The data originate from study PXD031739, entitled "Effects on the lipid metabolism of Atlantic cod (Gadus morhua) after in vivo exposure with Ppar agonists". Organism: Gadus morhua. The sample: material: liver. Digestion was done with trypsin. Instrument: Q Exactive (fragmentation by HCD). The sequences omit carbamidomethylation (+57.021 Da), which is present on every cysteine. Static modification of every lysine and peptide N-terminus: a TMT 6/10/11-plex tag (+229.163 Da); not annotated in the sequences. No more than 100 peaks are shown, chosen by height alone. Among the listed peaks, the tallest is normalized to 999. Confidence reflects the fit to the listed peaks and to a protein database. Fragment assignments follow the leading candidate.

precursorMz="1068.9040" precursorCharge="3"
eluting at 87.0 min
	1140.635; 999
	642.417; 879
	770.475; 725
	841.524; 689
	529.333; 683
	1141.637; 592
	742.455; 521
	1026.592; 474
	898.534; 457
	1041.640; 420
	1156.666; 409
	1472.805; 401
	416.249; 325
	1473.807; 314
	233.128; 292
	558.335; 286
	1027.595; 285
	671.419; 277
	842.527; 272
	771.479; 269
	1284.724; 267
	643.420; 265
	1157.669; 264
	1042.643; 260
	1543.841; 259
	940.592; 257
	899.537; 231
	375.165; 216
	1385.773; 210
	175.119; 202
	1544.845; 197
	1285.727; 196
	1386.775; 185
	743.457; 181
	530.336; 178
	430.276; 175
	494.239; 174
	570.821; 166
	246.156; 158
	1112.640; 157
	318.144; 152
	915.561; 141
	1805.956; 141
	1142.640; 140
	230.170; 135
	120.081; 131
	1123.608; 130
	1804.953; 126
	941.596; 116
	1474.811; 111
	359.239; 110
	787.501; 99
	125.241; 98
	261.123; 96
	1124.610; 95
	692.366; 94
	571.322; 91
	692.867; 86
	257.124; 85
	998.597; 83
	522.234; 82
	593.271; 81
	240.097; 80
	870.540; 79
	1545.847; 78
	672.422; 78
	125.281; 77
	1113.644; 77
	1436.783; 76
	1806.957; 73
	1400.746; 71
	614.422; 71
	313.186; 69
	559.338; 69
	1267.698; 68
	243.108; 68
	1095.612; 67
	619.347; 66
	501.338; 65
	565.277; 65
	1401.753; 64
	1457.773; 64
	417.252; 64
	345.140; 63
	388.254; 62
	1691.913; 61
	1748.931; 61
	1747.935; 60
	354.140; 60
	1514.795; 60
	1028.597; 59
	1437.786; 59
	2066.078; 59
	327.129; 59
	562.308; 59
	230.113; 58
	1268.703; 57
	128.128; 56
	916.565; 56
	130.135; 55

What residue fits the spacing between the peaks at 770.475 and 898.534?
With a residue mass of 128.059, glutamine (Q) matches the gap of 128.059.

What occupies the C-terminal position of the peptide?
The residue is arginine (R).

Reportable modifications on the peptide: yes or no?
No.

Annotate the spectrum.
175.119 = y1 +R, 246.156 = y2 +A, 359.239 = y3 +L, 430.276 = y4 +A, 558.335 = y5 +Q, 671.419 = y6 +L, 742.455 = y7 +A, 841.524 = y8 +V, 940.592 = y9 +V, 1041.640 = y10 +T, 1156.666 = y11 +D, 1284.724 = y12 +Q, 1385.773 = y13 +T, 1472.805 = y14 +S, 1543.841 = y15 +A, 1747.935 = y17 +GF, 1804.953 = y18 +G, 416.249 = b1 +W, 529.333 = b2 +L, 642.417 = b3 +I, 770.475 = b4 +Q, 898.534 = b5 +Q, 1026.592 = b6 +Q, 1140.635 = b7 +N, 1400.746 = b9 +PY, 1457.773 = b10 +G, 1514.795 = b11 +G, 1267.698 = y12-NH3, 1123.608 = b7-NH3, 388.254 = a1, 501.338 = a2, 614.422 = a3, 870.540 = a5, 998.597 = a6, 1112.640 = a7, 230.113 = int TQ, 233.128 = int PY-CO, 243.108 = int QN, 257.124 = int QQ, 261.123 = int PY, 313.186 = int ALQ, 318.144 = int PYG, 327.129 = int TQD-H2O, 345.140 = int TQD, 375.165 = int NPY, 522.234 = int PYGGF, 593.271 = int PYGGFA, 120.081 = Imm-F, 230.170 = intact tag, 128.128 = tag reporter, 130.135 = tag reporter, 417.252 = b1 isotope, 530.336 = b2 isotope, 559.338 = y5 isotope, 643.420 = b3 isotope, 672.422 = y6 isotope, 743.457 = y7 isotope, 771.479 = b4 isotope, 842.527 = y8 isotope, 899.537 = b5 isotope, 941.596 = y9 isotope, 1027.595 = b6 isotope, 1028.597 = b6 2nd isotope, 1042.643 = y10 isotope, 1113.644 = a7 isotope, 1124.610 = b7-NH3 isotope, 1141.637 = b7 isotope, 1142.640 = b7 2nd isotope, 1157.669 = y11 isotope, 1268.703 = y12-NH3 isotope, 1285.727 = y12 isotope, 1386.775 = y13 isotope, 1401.753 = b9 isotope, 1473.807 = y14 isotope, 1474.811 = y14 2nd isotope, 1544.845 = y15 isotope, 1545.847 = y15 2nd isotope, 1748.931 = y17 isotope, 1805.956 = y18 isotope, 1806.957 = y18 2nd isotope

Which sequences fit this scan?
WLIQQQNPYGGFASTQDTVVALQALAR
Assignment confidence: 0.99